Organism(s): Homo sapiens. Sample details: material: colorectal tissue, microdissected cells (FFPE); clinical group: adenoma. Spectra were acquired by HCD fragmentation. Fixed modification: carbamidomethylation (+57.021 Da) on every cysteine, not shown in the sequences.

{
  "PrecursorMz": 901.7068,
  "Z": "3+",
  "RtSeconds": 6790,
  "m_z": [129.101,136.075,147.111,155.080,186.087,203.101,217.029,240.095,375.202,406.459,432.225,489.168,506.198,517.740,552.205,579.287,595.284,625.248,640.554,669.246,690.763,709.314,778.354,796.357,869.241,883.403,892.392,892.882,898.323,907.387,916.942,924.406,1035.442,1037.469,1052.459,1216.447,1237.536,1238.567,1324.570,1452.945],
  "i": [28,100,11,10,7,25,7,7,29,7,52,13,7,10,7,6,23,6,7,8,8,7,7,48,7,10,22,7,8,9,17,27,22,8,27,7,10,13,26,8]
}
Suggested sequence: YGGGGNYNDFGNYSGQQQSNYGPMK - 90%
Elemental formula: C116H159N33O41S
Error: -3.9 ppm
Intensity explained: 74%
Protein: Heterogeneous nuclear ribonucleoprotein A3 (HNRNPA3, P51991)
Protein positions: 323-347
Peak annotations:
y(1)-H2O: 129.101
Y immonium: 136.075
y(1): 147.111
internal GP: 155.080
internal GQ: 186.087
y(3): 375.202
y(4): 432.225
b(6)-NH3: 489.168
b(6): 506.198
y(9)-H2O++: 517.740
y(5): 595.284
b(7): 669.246
y(6): 709.314
y(7)-H2O: 778.354
y(7): 796.357
b(9): 898.323
y(8)-NH3: 907.387
y(8): 924.406
y(9)-NH3: 1035.442
y(9): 1052.459
b(12): 1216.447
y(11): 1237.536
y(12): 1324.570